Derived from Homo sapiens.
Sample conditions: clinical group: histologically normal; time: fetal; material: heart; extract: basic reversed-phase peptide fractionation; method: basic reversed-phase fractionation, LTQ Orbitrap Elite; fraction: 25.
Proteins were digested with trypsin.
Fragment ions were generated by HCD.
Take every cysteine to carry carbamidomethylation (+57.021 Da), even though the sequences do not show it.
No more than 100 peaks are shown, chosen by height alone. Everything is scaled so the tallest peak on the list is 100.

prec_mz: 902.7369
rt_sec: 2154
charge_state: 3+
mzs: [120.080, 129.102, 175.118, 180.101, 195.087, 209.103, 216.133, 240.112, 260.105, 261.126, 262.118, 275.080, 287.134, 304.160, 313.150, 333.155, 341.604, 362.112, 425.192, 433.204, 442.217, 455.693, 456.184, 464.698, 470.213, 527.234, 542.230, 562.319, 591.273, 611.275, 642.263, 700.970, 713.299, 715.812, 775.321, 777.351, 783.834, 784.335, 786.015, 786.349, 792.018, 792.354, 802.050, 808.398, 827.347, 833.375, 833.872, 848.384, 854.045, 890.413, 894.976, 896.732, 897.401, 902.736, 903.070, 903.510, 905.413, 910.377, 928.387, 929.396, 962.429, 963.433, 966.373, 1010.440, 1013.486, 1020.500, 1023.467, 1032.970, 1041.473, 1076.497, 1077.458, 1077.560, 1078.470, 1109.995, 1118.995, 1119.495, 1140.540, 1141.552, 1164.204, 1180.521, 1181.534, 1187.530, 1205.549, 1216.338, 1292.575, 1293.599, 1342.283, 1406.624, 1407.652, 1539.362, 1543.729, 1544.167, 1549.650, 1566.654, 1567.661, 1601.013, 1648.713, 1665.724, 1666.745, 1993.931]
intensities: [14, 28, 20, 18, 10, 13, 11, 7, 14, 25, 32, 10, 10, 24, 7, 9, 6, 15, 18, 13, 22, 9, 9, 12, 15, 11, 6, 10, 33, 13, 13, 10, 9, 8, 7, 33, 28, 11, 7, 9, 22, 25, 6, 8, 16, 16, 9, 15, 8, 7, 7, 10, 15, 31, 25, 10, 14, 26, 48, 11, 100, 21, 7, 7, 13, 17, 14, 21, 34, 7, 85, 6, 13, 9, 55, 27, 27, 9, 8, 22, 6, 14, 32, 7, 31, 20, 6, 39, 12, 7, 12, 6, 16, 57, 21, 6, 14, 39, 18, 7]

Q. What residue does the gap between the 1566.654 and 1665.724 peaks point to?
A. The peaks are 99.070 apart, matching valine (V) with residue mass 99.068.

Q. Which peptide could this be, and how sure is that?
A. FNAHGDANTIVCNSKDGGAWGTEQ(deam)R (confidence 0.99)

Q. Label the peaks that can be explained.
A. imm(F) = 120.08; y1 = 175.12; internal HG = 195.09; internal AH = 209.10; internal SK = 216.13; internal VC = 260.11; b2 = 262.12; internal CN = 275.08; y2-NH3 = 287.13; y2 = 304.16; b3 = 333.16; internal CNS = 362.11; y3 = 433.20; a4 = 442.22; b9-H2O(2+) = 455.69; b9-NH3(2+) = 456.18; b9(2+) = 464.70; b4 = 470.21; b5 = 527.23; y5 = 591.27; b6 = 642.26; b7 = 713.30; y14-NH3(2+) = 775.32; y6 = 777.35; y14(2+) = 783.83; y14(2+) isotope = 784.34; y22(3+) = 792.02; y22(3+) isotope = 792.35; b8 = 827.35; y7 = 848.38; precursor-H2O(3+) = 896.73; precursor(3+) = 902.74; precursor(3+) isotope = 903.07; y8 = 905.41; b9-H2O = 910.38; b9 = 928.39; b9 isotope = 929.40; y9 = 962.43; y9 isotope = 963.43; b10-H2O = 1023.47; y19(2+) = 1032.97; b10 = 1041.47; y10 = 1077.46; y10 isotope = 1078.47; y21-H2O(2+) = 1110.00; y21(2+) = 1119.00; y21(2+) isotope = 1119.50; b11 = 1140.54; b11 isotope = 1141.55; y22(2+) = 1187.53; y11 = 1205.55; y12 = 1292.58; y13 = 1406.62; y14 = 1566.65; y14 isotope = 1567.66; y15 = 1665.72